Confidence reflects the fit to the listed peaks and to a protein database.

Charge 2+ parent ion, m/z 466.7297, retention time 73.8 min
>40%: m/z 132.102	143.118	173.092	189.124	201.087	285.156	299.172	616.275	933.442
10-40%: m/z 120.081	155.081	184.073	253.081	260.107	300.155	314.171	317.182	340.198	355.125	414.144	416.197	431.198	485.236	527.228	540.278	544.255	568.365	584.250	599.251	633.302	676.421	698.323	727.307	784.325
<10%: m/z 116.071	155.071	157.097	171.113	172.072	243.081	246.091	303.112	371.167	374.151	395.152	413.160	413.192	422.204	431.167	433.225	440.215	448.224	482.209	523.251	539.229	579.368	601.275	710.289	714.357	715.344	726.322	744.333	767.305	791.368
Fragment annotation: 132.102 is y1 +L; 189.124 is y2 +G; 317.182 is y3 +Q; 448.224 is y4 +M; 201.087 is b2 +AE; 314.171 is b3 +L; 485.236 is b5 +GN; 616.275 is b6 +M; 744.333 is b7 +Q; 171.113 is y2-18; 299.172 is y3-18; 300.155 is y3-17; 431.198 is y4-17; 715.344 is y7-17; 599.251 is b6-17; 726.322 is b7-18; 727.307 is b7-17; 784.325 is b8-17; 173.092 is a2; 172.072 is int GN; 246.091 is int NM; 260.107 is int MQ; 285.156 is int LGN; 303.112 is int GNM; 374.151 is int NMQ; 416.197 is int LGNM
Top hit: AELGNMQGL, probability 99%
PTMs: none
Formula: C38H65N11O14S
Mass error: +1.6 ppm
Explained intensity: 58%
Backbone bonds with an ion: 6 of 8
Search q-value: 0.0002
Protein: Keratin, type II cytoskeletal 8 (KRT8, P05787)
Position in protein: 163-171
Taxon: Homo sapiens
Precursor neutral mass: 931.445 Da
Order not fixed by the main ion series: A1-E2, G4-N5

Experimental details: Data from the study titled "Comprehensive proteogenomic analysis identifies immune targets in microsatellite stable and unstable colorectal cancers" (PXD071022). Derived from Homo sapiens. The sample: material: primary tumor tissue (large intestine); clinical group: mucinous adenocarcinoma; extract: HLA class I peptides (W6/32 immunoprecipitation). Which protease was used? None; the peptides were measured undigested. Instrument of acquisition: Orbitrap Ascend.